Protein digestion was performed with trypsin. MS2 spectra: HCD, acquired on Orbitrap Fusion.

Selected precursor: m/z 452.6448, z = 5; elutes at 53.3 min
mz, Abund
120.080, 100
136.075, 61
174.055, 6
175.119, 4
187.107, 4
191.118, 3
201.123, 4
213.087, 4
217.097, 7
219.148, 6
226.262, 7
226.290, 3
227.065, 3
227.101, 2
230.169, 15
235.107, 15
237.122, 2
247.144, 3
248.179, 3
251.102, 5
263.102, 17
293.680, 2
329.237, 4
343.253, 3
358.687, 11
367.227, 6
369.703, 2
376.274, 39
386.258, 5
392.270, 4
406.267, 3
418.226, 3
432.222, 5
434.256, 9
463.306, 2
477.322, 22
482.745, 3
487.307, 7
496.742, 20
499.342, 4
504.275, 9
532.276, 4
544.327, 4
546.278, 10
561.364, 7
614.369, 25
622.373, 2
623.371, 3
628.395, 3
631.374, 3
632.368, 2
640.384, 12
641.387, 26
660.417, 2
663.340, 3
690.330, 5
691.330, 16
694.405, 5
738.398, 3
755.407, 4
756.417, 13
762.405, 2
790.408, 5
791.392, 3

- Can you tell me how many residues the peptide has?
  The peptide has 15 residues.

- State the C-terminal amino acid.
  It is lysine (K).

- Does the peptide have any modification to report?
  Yes, as follows: a TMT 6/10/11-plex tag on the N-terminus and a TMT 6/10/11-plex tag on K15.

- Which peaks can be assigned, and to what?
  imm F 120.08
tag ion 230.17
b4++ 358.69
b1 367.23
y1 376.27
b5++ 432.22
y2-NH3 487.31
b6++ 496.74
y3-NH3 544.33
b7++ 546.28
y3 561.36
y4 660.42
b11-H2O++ 791.39

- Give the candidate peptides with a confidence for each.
  [TMT6plex]-HHPDFEVFVFDVGQK[TMT6plex] (0.99)